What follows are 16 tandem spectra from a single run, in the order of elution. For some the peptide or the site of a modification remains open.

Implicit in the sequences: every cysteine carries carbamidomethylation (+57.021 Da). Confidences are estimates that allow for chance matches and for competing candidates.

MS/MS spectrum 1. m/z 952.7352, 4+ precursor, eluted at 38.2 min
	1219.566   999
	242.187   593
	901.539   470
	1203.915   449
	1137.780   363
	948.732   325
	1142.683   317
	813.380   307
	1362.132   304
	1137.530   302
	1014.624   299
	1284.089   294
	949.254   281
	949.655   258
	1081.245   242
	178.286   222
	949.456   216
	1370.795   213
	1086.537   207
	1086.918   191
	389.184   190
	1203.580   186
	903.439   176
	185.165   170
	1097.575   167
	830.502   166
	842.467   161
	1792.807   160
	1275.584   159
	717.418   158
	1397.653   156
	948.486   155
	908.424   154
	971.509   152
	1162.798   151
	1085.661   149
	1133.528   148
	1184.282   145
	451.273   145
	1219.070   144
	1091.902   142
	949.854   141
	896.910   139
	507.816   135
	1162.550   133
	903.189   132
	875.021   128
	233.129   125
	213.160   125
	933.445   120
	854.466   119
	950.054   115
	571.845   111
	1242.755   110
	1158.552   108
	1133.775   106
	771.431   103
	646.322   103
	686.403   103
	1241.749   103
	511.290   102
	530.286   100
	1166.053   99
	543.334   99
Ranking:
1. KTSSLSILAIAGVEPYQEKPGEEYMN[+0.9840]EAQLAHFR [90%]
Monoisotopic mass: 3806.8825 Da
Matched peaks: 1219.566 = y(20) 2+, 901.539 = b(9), 1142.683 = b(12), 813.380 = y(20) 3+, 1362.132 = y(23) 2+, 1014.624 = b(10), 1284.089 = y(21) 2+, 1370.795 = b(14), 1086.537 = y(9), 389.184 = internal PYQ, 830.502 = b(8), 842.467 = y(7), 1792.807 = y(15), 717.418 = b(7), 1397.653 = y(24) 2+, 908.424 = y(23) 3+, 971.509 = y(8), 1085.661 = b(11), 451.273 = b(9) 2+, 896.910 = y(15) 2+, 507.816 = b(10) 2+, 571.845 = b(12) 2+, 1242.755 = b(13) M+1, 771.431 = y(6), 646.322 = internal PYQEK, 1241.749 = b(13), 530.286 = y(4), 543.334 = b(11) 2+

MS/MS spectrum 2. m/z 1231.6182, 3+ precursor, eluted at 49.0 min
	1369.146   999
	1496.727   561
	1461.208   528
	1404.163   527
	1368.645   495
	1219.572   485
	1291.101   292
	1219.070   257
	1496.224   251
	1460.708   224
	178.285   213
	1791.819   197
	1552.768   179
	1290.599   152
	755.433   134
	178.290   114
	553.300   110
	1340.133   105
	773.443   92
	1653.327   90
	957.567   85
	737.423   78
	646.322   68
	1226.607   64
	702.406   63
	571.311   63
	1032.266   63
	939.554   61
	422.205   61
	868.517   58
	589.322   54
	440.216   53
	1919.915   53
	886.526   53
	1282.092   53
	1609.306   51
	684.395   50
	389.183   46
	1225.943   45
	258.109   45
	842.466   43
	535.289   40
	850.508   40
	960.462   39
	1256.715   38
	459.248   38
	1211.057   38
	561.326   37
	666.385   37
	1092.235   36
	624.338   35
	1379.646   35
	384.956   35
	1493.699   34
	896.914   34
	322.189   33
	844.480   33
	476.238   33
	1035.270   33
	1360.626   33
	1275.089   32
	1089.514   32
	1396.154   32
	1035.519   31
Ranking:
1. TSSLSILAIAGVE[+14.0157]PYQEKPGEEYMNEAQLAHFR [40%]
Matched peaks: 1369.146 = y(23) 2+ M+1, 1496.727 = y(26) 2+ M+1, 1461.208 = y(25) 2+ M+1, 1404.163 = y(24) 2+, 1368.645 = y(23) 2+, 1219.572 = y(20) 2+ M+1, 1291.101 = y(21) 2+ M+1, 1219.070 = y(20) 2+, 1496.224 = y(26) 2+, 1460.708 = y(25) 2+, 1791.819 = y(15), 1552.768 = y(27) 2+, 1290.599 = y(21) 2+, 755.433 = b(8)-H2O, 1340.133 = y(22) 2+, 773.443 = b(8), 957.567 = b(10), 646.322 = internal PYQEK, 702.406 = b(7), 571.311 = b(6)-H2O, 939.554 = b(10)-H2O, 868.517 = b(9)-H2O, 589.322 = b(6), 1919.915 = y(16), 886.526 = b(9), 1282.092 = y(21)-NH3 2+, 1609.306 = y(28) 2+, 684.395 = b(7)-H2O, 389.183 = internal PYQ, 1225.943 = parent-NH3 3+, 258.109 = b(3)-H2O, 842.466 = y(7), 960.462 = y(16) 2+, 1256.715 = b(13), 459.248 = y(3), 561.326 = a(6), 1379.646 = y(11), 322.189 = y(2), 476.238 = b(5)

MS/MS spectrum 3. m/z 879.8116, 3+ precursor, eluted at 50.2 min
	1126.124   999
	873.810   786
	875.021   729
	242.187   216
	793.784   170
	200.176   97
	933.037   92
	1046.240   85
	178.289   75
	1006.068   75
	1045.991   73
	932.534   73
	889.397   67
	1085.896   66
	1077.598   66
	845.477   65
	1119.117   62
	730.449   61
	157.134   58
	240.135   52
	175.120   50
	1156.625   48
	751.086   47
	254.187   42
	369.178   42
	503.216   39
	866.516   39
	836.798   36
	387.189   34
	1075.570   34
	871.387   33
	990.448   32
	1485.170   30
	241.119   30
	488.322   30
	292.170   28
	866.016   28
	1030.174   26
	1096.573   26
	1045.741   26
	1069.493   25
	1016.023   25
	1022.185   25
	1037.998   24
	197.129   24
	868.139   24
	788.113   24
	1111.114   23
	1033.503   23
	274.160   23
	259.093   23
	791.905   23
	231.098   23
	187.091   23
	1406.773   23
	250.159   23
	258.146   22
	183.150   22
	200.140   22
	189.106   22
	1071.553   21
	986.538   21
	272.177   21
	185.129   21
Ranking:
1. EEKPE[+14.0157]FDPILLRPVDDLELTVR [90%]
Monoisotopic mass: 2636.4061 Da
Matched peaks: 1126.124 = y(19) 2+, 873.810 = parent-H2O 3+, 875.021 = y(15) 2+, 793.784 = y(20) 3+, 933.037 = y(16) 2+ M+1, 1006.068 = y(17) 2+, 932.534 = y(16) 2+, 889.397 = b(7), 1077.598 = y(18) 2+, 845.477 = y(7), 730.449 = y(6), 240.135 = internal EK-H2O, 175.120 = y(1), 1156.625 = y(10), 751.086 = y(19) 3+, 369.178 = b(3)-H2O, 503.216 = internal PE[+14.0157]FD, 866.516 = y(15)-NH3 2+, 836.798 = y(21) 3+, 387.189 = b(3), 871.387 = b(7)-H2O, 241.119 = internal PE[+14.0157], 488.322 = y(4), 866.016 = y(15)-H2O 2+, 197.129 = internal PV, 259.093 = b(2), 231.098 = a(2), 258.146 = internal EK

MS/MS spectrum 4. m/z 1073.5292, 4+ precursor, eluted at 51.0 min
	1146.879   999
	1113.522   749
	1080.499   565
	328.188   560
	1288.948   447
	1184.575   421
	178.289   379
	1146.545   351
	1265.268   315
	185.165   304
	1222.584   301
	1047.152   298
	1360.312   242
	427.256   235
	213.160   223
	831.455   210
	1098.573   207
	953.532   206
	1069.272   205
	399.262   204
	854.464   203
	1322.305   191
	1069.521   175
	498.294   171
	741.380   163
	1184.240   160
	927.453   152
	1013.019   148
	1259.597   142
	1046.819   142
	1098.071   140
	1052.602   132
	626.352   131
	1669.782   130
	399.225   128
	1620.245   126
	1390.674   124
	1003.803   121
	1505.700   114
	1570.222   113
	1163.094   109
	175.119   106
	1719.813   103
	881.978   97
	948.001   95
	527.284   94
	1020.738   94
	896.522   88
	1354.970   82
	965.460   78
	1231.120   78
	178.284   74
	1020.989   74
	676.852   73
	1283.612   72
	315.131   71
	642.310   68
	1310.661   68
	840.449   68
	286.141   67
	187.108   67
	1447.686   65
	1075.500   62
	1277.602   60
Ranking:
1. LVDVAQDLVVTEDDCGTHEGIMMTPVIEGGD[-18.0106]VKEPLRDR [25%]
2. LVDVAQDLVVTEDDCGTHEGIMMTPVIEGGDVKEPLRD[-18.0106]R [25%]
3. LVDVAQDLVVTEDDCGTHEGIMMTPVIE[-18.0106]GGDVKEPLRDR [15%]
4. LVDVAQDLVVTEDDCGTHEGIMMTPVIEGGDVKE[-18.0106]PLRDR [15%]
The peaks do not settle the modification site.
Matched peaks for the leading candidate: 1146.879 = y(31) 3+ M+1, 1113.522 = y(30) 3+, 1080.499 = y(29) 3+, 328.188 = b(3), 1288.948 = y(35) 3+, 1184.575 = y(32) 3+ M+1, 1146.545 = y(31) 3+, 1265.268 = y(34) 3+, 185.165 = a(2), 1222.584 = y(33) 3+, 1047.152 = y(28) 3+ M+1, 1360.312 = y(37) 3+, 427.256 = b(4), 213.160 = b(2), 831.455 = y(15) 2+, 1098.573 = y(20) 2+ M+1, 953.532 = b(9), 1069.272 = parent-NH3 4+, 399.262 = a(4), 854.464 = b(8), 1069.521 = parent-NH3 4+ M+1, 498.294 = b(5), 741.380 = b(7), 1184.240 = y(32) 3+, 1013.019 = y(18) 2+, 1046.819 = y(28) 3+, 1098.071 = y(20) 2+, 1052.602 = b(10), 626.352 = b(6), 1669.782 = y(30) 2+, 399.225 = internal VIEG, 1620.245 = y(29) 2+, 1003.803 = y(27) 3+, 175.119 = y(1), 881.978 = y(16) 2+, 965.460 = y(26) 3+, 1231.120 = y(22) 2+, 676.852 = y(12) 2+, 315.131 = internal AQD, 286.141 = internal DVA, 1447.686 = y(26) 2+

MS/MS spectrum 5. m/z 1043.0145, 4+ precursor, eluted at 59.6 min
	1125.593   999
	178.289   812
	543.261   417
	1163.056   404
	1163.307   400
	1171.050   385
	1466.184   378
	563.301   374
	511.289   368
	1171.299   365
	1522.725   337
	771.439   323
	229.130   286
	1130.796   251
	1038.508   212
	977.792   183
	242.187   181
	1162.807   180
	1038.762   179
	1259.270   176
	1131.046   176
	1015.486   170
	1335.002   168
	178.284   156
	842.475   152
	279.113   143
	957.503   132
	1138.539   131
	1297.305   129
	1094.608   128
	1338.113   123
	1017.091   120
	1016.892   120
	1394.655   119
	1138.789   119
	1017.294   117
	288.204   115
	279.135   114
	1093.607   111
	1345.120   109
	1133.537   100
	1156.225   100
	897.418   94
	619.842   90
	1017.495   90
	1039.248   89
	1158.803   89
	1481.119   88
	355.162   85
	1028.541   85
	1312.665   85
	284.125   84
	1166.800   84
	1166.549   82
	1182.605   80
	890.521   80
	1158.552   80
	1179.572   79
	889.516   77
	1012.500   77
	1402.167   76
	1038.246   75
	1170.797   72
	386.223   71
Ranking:
1. LRGEPSEGMLCSFSELGISDDHSGIIE[+14.0157]LPADAPIGTDIR [30%]
Matched peaks: 1125.593 = y(11), 1466.184 = b(27) 2+, 563.301 = y(11) 2+, 1522.725 = b(28) 2+, 771.439 = y(7), 1038.508 = parent-H2O 4+, 977.792 = b(27) 3+, 1038.762 = parent-NH3 4+, 1015.486 = b(28) 3+, 842.475 = y(8), 957.503 = y(9), 1338.113 = b(25) 2+, 1394.655 = b(26) 2+, 288.204 = y(2), 1133.537 = b(32) 3+, 897.418 = b(16) 2+, 619.842 = y(12) 2+, 355.162 = internal PADA, 1028.541 = y(10), 284.125 = internal GEP, 386.223 = y(7) 2+

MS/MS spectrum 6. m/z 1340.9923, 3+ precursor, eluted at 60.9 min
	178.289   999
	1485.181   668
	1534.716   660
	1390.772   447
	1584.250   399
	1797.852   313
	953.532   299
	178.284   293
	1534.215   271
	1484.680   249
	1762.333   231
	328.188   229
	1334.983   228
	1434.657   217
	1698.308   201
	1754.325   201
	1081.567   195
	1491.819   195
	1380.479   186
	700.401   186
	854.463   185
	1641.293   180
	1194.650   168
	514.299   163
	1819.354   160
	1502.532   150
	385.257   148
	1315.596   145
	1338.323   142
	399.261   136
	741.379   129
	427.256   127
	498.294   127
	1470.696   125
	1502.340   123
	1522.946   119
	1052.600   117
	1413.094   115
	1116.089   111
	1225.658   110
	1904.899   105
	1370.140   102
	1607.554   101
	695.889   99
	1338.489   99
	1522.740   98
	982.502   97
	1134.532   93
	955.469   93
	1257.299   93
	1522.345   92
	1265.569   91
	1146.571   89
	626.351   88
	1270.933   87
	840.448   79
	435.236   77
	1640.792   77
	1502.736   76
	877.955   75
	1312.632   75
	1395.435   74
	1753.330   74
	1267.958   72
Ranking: no confident match

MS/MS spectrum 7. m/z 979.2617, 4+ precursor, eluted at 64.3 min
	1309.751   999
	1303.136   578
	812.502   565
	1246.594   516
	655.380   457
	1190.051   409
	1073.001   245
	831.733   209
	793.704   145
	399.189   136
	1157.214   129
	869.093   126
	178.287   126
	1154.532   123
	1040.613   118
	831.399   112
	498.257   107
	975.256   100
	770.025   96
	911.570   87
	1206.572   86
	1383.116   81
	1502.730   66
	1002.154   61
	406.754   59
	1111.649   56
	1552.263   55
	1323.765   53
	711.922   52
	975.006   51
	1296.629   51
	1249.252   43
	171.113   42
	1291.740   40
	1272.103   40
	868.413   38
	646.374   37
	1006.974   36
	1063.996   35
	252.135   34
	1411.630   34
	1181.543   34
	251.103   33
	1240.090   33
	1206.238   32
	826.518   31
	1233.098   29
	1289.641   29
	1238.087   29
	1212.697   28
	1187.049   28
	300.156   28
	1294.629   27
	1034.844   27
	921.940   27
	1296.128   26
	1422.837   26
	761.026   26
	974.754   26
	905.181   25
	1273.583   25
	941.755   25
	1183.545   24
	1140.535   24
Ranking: no reliable match

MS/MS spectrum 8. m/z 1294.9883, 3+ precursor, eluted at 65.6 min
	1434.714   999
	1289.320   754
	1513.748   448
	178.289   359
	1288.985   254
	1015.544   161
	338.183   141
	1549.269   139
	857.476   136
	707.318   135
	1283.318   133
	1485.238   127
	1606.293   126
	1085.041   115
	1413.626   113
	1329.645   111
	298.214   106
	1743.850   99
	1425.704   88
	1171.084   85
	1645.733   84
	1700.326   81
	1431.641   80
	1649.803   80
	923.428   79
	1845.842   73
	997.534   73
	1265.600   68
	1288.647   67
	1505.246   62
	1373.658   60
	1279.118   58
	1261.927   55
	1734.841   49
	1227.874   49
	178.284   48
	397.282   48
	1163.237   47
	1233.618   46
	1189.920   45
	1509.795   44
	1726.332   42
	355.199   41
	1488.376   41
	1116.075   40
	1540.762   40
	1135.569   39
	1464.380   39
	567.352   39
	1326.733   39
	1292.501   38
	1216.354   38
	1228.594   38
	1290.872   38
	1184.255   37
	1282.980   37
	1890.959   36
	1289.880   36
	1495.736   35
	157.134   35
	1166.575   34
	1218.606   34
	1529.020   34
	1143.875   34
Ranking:
1. LAIVSTSNAGTPLTTDATPLLTVDVW[+15.9949]EHAYYIDYR [55%]
2. LAIVSTSNAGTPLTTDATPLLTVDVWEH[+15.9949]AYYIDYR [15%]
The peaks do not settle the modification site.
Matched peaks for the leading candidate: 1434.714 = y(24) 2+, 1289.320 = parent-NH3 3+, 1513.748 = y(26) 2+, 1288.985 = parent-H2O 3+, 1015.544 = b(11), 338.183 = y(2), 1549.269 = y(27) 2+, 857.476 = b(9), 707.318 = y(10)-H2O 2+, 1485.238 = y(25) 2+, 1606.293 = y(28) 2+, 1085.041 = y(17) 2+, 1413.626 = y(10)-H2O, 1329.645 = y(22) 2+, 298.214 = b(3), 1743.850 = y(31) 2+, 1425.704 = y(24)-H2O 2+, 1171.084 = y(19) 2+, 1645.733 = y(12), 1700.326 = y(30) 2+, 1431.641 = y(10), 1649.803 = y(29) 2+, 923.428 = y(14) 2+, 1845.842 = y(14), 997.534 = b(11)-H2O, 1505.246 = y(26)-NH3 2+, 1279.118 = y(21) 2+, 1734.841 = y(31)-H2O 2+, 397.282 = b(4), 1233.618 = y(33) 3+, 1540.762 = y(27)-NH3 2+, 1135.569 = y(18) 2+, 567.352 = b(6)-H2O, 1326.733 = b(14), 1228.594 = y(20) 2+, 157.134 = a(2)

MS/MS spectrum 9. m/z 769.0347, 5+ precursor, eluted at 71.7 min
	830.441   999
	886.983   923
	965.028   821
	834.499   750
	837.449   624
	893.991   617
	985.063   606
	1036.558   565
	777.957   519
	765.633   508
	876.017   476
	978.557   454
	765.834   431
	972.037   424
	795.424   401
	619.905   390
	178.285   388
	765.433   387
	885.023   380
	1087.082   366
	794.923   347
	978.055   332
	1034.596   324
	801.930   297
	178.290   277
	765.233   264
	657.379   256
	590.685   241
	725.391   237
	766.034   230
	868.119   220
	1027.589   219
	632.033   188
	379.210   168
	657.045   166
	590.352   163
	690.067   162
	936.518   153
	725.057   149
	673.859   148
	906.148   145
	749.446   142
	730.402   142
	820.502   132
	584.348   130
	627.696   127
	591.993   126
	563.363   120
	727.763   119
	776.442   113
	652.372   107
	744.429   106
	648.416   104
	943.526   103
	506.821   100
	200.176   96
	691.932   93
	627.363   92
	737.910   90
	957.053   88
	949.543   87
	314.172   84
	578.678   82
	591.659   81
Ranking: none found

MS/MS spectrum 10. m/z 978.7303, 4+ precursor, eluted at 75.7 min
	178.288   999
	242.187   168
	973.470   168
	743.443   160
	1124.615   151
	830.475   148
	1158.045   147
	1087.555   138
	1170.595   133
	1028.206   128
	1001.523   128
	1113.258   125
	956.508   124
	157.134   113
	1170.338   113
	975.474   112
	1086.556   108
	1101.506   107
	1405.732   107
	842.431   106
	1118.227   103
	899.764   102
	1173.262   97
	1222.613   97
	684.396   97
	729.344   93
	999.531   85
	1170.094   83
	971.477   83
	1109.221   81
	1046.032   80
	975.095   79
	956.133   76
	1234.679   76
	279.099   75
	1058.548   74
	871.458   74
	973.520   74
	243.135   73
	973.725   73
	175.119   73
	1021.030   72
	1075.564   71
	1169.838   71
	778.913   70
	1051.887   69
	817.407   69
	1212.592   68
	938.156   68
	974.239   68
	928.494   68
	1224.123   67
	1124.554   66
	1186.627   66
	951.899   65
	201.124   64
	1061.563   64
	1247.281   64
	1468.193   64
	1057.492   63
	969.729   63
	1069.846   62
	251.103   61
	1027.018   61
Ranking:
1. ALAM[+15.9949]GGIFGGEHSGVNDETQNVLLECAFFSPLSITGR at M+1 [40%]
2. ALAM[+15.9949]GGIFGGEHSGVNDETQN[+0.9840]VLLECAFFSPLSITGR [10%]
3. ALAM[+15.9949]GGIFGGEHSGVN[+0.9840]DETQNVLLECAFFSPLSITGR [5%]
Matched peaks for the leading candidate: 743.443 = y(7), 1124.615 = y(10), 830.475 = y(8), 157.134 = a(2), 175.119 = y(1)

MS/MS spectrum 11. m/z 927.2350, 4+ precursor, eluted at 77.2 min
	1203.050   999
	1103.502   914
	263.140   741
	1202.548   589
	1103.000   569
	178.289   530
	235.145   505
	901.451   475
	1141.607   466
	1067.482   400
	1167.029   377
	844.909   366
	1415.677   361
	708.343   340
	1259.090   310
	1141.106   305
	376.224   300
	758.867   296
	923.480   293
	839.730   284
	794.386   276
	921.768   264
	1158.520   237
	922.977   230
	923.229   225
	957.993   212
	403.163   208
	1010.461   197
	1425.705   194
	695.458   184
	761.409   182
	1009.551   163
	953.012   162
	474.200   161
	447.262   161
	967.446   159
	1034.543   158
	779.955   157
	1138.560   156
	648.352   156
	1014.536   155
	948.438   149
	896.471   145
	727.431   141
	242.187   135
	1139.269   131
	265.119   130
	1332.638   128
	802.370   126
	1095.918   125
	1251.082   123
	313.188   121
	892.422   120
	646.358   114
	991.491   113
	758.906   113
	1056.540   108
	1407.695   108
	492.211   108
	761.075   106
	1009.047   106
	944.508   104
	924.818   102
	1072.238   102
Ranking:
1. EYQAIE[+14.0157]QLAEHVPGVLLLTATPEQLGME[+14.0157]SHFAR [15%]
2. EYQAIEQLAE[+14.0157]HVPGVLLLTATPEQLGME[+14.0157]SHFAR [15%]
The peaks do not settle the modification site.
Matched peaks for the leading candidate: 901.451 = y(16) 2+, 1141.607 = y(21) 2+ M+1, 844.909 = y(15) 2+, 1415.677 = y(12), 708.343 = y(12) 2+, 1141.106 = y(21) 2+, 758.867 = y(13) 2+, 923.480 = parent-NH3 4+ M+2, 794.386 = y(14) 2+, 922.977 = parent-NH3 4+, 923.229 = parent-NH3 4+ M+1, 957.993 = y(17) 2+, 403.163 = b(3)-H2O, 1425.705 = b(12), 761.409 = y(21) 3+ M+1, 1009.551 = b(18) 2+, 953.012 = b(17) 2+, 474.200 = b(4)-H2O, 1034.543 = y(28) 3+, 1014.536 = y(18) 2+, 948.438 = y(8), 896.471 = b(16) 2+, 265.119 = a(2), 1095.918 = y(30) 3+, 313.188 = internal QAI, 1407.695 = b(12)-H2O, 492.211 = b(4), 761.075 = y(21) 3+, 944.508 = b(17)-NH3 2+, 1072.238 = y(29) 3+

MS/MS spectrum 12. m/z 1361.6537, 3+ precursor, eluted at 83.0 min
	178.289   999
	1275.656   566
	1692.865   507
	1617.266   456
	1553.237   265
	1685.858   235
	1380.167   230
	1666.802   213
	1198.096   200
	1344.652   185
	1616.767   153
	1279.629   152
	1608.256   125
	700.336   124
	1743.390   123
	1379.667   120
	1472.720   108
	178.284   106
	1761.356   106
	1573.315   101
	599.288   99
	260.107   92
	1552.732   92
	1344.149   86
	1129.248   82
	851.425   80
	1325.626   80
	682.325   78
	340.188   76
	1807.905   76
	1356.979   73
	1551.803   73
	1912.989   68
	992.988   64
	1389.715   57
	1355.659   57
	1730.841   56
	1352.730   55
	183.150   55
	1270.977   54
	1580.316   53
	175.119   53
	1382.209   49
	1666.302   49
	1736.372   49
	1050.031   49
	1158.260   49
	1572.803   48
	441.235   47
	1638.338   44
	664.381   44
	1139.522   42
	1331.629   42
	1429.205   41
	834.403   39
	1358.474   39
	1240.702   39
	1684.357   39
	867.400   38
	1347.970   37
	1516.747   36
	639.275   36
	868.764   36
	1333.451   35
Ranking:
1. IED[-18.0106]GINQVQCSVAEYPEAITYLLEQYDRVEAEEAR [25%]
2. IE[-18.0106]DGINQVQCSVAEYPEAITYLLEQYDRVEAEEAR [15%]
The peaks do not settle the modification site.
Matched peaks for the leading candidate: 1617.266 = y(27) 2+ M+1, 1553.237 = y(26) 2+ M+1, 1380.167 = y(23) 2+ M+1, 1198.096 = y(20) 2+, 1344.652 = y(22) 2+ M+1, 1616.767 = y(27) 2+, 1279.629 = y(21) 2+, 1608.256 = y(27)-NH3 2+, 1379.667 = y(23) 2+, 1472.720 = y(25) 2+, 1552.732 = y(26) 2+, 1344.149 = y(22) 2+, 851.425 = b(8), 1325.626 = b(12), 992.988 = y(16) 2+, 1355.659 = parent-H2O 3+, 175.119 = y(1), 1666.302 = y(28) 2+, 1139.522 = b(10), 1429.205 = y(24) 2+, 834.403 = b(8)-NH3

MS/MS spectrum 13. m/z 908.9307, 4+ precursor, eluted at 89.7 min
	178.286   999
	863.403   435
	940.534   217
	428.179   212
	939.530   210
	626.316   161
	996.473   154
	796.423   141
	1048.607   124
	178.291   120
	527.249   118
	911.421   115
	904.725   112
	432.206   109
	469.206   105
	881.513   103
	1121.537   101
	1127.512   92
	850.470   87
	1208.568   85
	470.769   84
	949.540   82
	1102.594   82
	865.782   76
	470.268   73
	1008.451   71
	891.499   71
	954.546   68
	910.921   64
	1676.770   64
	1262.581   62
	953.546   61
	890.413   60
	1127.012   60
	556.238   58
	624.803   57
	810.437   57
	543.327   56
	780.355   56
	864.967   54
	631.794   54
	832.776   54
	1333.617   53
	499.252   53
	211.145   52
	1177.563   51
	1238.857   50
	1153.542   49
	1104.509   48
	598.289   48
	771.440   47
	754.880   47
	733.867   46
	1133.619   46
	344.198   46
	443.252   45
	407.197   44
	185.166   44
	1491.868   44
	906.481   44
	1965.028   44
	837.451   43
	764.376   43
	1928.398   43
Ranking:
1. ITECLFSGSLSALSEADFEQLAQDGVPMVEMEK at M+1 [60%]
Matched peaks: 863.403 = y(7), 432.206 = y(7) 2+, 1127.512 = y(20) 2+ M+1, 1262.581 = y(11), 890.413 = b(8)-H2O, 1127.012 = y(20) 2+, 631.794 = y(11) 2+, 1333.617 = y(12), 1177.563 = b(11)-H2O, 407.197 = y(3)

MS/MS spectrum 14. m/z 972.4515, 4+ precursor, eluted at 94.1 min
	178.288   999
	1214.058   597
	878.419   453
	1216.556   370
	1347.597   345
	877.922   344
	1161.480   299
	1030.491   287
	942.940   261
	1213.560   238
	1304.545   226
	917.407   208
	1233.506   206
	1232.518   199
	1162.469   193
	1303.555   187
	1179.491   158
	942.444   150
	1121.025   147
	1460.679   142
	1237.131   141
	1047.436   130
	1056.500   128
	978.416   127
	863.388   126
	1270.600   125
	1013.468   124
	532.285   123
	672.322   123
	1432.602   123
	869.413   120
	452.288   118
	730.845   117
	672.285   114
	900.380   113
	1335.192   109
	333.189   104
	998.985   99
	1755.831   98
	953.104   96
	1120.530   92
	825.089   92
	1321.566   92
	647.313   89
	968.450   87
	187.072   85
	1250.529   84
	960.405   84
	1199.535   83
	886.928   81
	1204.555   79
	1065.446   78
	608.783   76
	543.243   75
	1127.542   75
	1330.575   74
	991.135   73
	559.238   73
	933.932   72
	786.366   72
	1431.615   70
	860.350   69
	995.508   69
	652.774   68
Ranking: unidentified

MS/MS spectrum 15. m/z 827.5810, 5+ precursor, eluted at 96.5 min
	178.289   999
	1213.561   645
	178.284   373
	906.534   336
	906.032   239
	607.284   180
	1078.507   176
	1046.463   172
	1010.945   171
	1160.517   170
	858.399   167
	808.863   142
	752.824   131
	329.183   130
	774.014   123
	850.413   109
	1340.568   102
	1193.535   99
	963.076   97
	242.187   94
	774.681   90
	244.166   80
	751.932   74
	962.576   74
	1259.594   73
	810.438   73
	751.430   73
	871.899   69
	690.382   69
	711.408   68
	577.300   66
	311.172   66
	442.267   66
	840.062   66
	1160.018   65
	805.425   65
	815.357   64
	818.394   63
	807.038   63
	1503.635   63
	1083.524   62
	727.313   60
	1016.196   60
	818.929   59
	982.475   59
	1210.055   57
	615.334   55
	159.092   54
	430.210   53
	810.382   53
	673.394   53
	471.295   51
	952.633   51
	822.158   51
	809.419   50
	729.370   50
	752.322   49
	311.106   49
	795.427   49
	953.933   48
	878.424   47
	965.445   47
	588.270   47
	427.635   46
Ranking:
1. TYLN[+0.9840]GDHVTHPDFMLYDALDVVLYM[+15.9949]DPMCLDAFPK [70%]
Matched peaks: 1078.507 = y(9), 1046.463 = b(18) 2+, 1010.945 = b(17) 2+, 1160.517 = b(20) 2+, 858.399 = y(14) 2+, 808.863 = y(13) 2+, 774.014 = b(20) 3+, 850.413 = y(7), 1340.568 = y(11), 1193.535 = y(10), 244.166 = y(2), 1259.594 = b(22) 2+, 871.899 = b(15) 2+, 690.382 = y(6), 577.300 = y(5), 840.062 = b(22) 3+, 815.357 = b(14) 2+, 807.038 = b(21) 3+, 1503.635 = y(12), 1210.055 = b(21) 2+, 752.322 = y(12) 2+, 965.445 = y(16) 2+, 588.270 = y(10)-H2O 2+

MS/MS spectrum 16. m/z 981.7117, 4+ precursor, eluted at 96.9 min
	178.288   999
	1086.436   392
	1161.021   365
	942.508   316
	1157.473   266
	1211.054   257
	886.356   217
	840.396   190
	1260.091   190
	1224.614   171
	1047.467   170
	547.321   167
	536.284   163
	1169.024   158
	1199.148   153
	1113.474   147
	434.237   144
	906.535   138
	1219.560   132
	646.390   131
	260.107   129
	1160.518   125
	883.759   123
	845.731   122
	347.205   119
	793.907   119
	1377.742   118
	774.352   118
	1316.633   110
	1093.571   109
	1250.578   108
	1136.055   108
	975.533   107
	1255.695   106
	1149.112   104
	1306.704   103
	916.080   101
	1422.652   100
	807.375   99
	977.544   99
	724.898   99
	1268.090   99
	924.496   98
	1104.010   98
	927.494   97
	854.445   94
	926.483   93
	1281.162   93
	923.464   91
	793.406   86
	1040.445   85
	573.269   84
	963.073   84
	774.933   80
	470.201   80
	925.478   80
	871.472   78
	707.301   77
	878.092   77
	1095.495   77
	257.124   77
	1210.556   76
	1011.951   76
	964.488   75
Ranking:
1. GTFPQLNLAPVNFDALFM[+15.9949]NYLQQQAGE[+14.0157]GTEEHQDA [40%]
Matched peaks: 1086.436 = y(10), 1161.021 = y(20)-H2O 2+, 942.508 = b(9), 1157.473 = y(11), 886.356 = y(8), 1113.474 = y(19) 2+, 924.496 = b(9)-H2O, 927.494 = b(9)-NH3 M+2, 854.445 = b(8)-NH3, 926.483 = b(9)-NH3 M+1, 573.269 = internal PVNFD, 470.201 = y(4), 925.478 = b(9)-NH3, 871.472 = b(8), 707.301 = y(13) 2+, 257.124 = internal QAG

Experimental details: Origin (species): Escherichia coli. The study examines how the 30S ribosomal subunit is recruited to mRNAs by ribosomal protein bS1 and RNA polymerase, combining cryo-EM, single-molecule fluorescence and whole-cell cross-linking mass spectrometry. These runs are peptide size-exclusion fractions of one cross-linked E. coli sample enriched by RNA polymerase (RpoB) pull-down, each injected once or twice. Sample details: fraction: peptide SEC fraction 5. Digested with trypsin. Recorded with HCD fragmentation (instrument: Orbitrap Fusion Lumos).